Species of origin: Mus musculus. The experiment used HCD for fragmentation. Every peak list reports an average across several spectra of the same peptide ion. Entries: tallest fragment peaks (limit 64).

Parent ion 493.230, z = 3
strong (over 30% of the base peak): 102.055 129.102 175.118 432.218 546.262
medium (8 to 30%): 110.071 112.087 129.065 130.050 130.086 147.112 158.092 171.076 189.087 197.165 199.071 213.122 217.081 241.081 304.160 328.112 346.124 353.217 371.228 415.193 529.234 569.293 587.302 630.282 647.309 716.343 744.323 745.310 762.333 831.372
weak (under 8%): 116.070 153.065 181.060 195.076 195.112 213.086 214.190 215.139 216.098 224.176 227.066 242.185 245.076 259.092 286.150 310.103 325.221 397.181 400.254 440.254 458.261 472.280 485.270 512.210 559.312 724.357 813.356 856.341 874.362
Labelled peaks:
102.055 → Imm-E
112.087 → Imm-R-NH3
158.092 → y1-NH3
175.118 → y1
189.087 → int ES-CO
199.071 → int ES-H2O
214.190 → a2
216.098 → int TN
217.081 → int ES
224.176 → b2-H2O
227.066 → int ED-H2O
241.081 → int EE-H2O
242.185 → b2
245.076 → int ED
259.092 → int EE
286.150 → y2-H2O
304.160 → y2
328.112 → int ESE-H2O
346.124 → int ESE
353.217 → b3-H2O
371.228 → b3
415.193 → y3-NH3
432.218 → y3
440.254 → b4-H2O
458.261 → b4
529.234 → y4-NH3
546.262 → y4
559.312 → a5
569.293 → b5-H2O
587.302 → b5
630.282 → y5-NH3
647.309 → y5
716.343 → b6
744.323 → y6-H2O
745.310 → y6-NH3
762.333 → y6
813.356 → b7-H2O
831.372 → b7
Leading candidate: KIESEEDTNQER
Match confidence: 0.99
Chemical formula: C58H96N18O27 | Bond coverage: 10 of 11 | Protein: Golgi phosphoprotein 3-like (Golph3l, Q8R088) | Organism: Mus musculus